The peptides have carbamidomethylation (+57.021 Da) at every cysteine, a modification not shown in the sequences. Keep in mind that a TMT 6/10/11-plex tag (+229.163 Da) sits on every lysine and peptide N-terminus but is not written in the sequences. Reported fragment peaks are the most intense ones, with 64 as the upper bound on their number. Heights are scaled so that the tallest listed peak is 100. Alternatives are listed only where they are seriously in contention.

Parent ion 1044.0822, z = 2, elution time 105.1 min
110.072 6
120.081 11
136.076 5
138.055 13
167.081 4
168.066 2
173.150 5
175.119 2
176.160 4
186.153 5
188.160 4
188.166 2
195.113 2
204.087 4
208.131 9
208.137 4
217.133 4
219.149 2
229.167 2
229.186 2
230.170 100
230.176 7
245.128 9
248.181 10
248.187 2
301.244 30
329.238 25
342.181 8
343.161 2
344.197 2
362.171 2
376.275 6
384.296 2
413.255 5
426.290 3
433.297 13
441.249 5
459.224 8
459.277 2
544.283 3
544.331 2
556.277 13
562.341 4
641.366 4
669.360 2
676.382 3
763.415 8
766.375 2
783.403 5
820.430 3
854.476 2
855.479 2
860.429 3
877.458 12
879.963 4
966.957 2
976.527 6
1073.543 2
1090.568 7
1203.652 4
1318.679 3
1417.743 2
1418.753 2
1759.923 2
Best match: VPPFVDLNVNSNEGK, probability 0.99
Modifications: only the fixed ones
Molecular formula: C88[13C]8H153N21[15N]2O28
Backbone bonds with an ion: 13 of 14
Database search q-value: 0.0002
Source protein: ATP-dependent RNA helicase DDX18 (DDX18, Q9NVP1)
Neutral mass: 2086.150 Da
Order not shown by the fragments: P3-F4
Fragment ions:
mz,ion
230.170,whole tag
301.244,a1
329.238,b1
556.277,internal PPFVD
433.297,y2
877.458,y6
120.081,imm. F
342.181,internal PPF
459.224,internal PFVD
763.415,y5
1090.568,y8
376.275,y1
976.527,y7
441.249,internal PPFV
562.341,y3
1203.652,y9
879.963,y14^2
676.382,y4
1318.679,y10
426.290,b2
860.429,y6-NH3
344.197,internal PFV
362.171,internal FVD
669.360,internal PPFVDL
1418.753,y11 iso1
1417.743,y11
544.331,y3-H2O
343.161,internal DLN
1073.543,y8-NH3

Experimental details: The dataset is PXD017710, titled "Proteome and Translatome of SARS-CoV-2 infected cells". Source species: Homo sapiens. The sample: run type: fraction series; material: cells; fraction: 6. Proteolytic enzyme: trypsin. Data were collected with HCD fragmentation on Q Exactive HF.